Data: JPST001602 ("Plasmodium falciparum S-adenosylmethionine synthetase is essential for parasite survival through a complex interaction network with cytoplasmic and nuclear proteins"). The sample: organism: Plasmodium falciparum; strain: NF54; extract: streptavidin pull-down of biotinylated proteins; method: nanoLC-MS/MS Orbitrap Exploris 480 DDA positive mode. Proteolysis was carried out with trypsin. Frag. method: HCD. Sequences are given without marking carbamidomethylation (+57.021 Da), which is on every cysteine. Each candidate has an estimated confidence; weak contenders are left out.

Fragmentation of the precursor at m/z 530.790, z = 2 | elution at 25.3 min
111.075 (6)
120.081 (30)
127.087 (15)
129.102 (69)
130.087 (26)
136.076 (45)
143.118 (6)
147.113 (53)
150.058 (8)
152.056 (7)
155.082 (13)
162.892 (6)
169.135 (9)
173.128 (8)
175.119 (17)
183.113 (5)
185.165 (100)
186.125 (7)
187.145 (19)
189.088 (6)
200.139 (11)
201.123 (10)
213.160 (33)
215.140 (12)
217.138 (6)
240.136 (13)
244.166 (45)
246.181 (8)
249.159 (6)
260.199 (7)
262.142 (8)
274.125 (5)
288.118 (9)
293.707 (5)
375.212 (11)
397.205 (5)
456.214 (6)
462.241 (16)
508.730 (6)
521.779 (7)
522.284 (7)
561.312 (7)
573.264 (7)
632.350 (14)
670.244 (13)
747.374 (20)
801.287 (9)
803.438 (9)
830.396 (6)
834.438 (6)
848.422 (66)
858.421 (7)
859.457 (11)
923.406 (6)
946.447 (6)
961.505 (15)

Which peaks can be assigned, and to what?
y1 +K at 147.11 | y2 +P at 244.17 | y3 +M at 375.21 | y4 +S at 462.24 | y5 +V at 561.31 | y6 +A at 632.35 | y7 +D at 747.37 | y8 +T at 848.42 | y9 +L at 961.51 | b2 +VL at 213.16 | y1-H2O at 129.10 | y1-NH3 at 130.09 | a2 at 185.17 | precursor-NH3(2+) at 522.28 | int LT-CO at 187.15 | int LT at 215.14 | int TDA at 288.12

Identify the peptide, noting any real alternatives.
VLTDAVSMPK
Assignment confidence: 99%
Next best: none

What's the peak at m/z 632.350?
That's y6 at m/z 632.350, in other words the last 6 residues (AVSMPK), charge 1+.

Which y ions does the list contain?
y1, y2, y3, y4, y5, y6, y7, y8 and y9.

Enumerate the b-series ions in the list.
b2.

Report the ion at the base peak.
That's a2 at m/z 185.165, in other words the first 2 residues (VL), charge 1+, minus CO.